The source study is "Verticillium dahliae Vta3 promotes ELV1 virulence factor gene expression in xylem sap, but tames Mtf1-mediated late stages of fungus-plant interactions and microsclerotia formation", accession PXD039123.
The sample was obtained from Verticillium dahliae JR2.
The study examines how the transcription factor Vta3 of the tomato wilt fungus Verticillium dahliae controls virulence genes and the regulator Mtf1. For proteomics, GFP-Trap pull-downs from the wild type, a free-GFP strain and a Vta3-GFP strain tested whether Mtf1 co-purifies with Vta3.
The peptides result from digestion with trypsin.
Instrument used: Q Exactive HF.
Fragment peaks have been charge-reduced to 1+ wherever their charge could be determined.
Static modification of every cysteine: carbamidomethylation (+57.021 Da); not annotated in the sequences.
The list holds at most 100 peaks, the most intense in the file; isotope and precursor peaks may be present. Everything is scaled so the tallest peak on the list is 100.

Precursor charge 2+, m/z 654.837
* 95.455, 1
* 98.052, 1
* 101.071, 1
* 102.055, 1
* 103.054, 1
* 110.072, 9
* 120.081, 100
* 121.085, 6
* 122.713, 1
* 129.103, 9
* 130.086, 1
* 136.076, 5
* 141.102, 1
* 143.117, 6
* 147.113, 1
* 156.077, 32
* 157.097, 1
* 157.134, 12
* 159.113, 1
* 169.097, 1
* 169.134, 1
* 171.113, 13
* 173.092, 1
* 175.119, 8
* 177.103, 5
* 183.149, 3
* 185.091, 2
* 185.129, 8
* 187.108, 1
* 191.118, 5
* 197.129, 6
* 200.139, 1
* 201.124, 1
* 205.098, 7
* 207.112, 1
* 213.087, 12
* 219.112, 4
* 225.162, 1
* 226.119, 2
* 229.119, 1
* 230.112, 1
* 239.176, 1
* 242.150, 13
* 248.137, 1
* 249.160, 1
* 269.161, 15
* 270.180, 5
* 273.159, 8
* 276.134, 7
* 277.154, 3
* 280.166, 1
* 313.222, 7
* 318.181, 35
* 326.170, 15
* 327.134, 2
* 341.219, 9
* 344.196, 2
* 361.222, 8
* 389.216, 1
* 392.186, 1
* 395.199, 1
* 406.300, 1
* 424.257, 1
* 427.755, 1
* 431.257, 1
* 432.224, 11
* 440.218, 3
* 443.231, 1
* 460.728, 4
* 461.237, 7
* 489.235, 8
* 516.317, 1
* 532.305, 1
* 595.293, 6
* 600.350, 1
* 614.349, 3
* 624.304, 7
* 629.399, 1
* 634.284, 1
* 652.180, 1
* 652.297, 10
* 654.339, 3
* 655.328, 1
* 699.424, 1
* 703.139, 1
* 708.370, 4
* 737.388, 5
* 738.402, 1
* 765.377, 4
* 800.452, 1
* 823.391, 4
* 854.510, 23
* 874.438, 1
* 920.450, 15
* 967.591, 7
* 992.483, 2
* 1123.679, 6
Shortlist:
1. LGFAPDLYYLH (confidence 0.99)
PTMs: none; Matched intensity: 64%; Bond coverage: 8 of 10; Measured neutral mass: 1307.659 Da; Specificity: one end was not made by the enzyme; Residues the ladder does not order: L1-G2, L7-Y8
What each peak is:
156.077  y1 +H
269.161  y2 +L
432.224  y3 +Y
708.370  y5 +LY
823.391  y6 +D
920.450  y7 +P
460.728  y7^2+
171.113  b2 +LG
318.181  b3 +F
389.216  b4 +A
143.117  a2
361.222  a4
141.102  int(AP-CO)
169.097  int(AP)
177.103  int(GF-CO)
185.091  int(PD-CO)
191.118  int(FA-CO)
201.124  int(DL-CO)
205.098  int(GF)
213.087  int(PD)
219.112  int(FA)
229.119  int(DL)
249.160  int(LY-CO)
276.134  int(GFA)
277.154  int(LY)
326.170  int(PDL)
327.134  int(YY)
440.218  int(LYY)
489.235  int(PDLY)
652.297  int(PDLYY)
765.377  int(PDLYYL)
110.072  Imm-H
120.081  Imm-F
136.076  Imm-Y
121.085  Imm-F M+1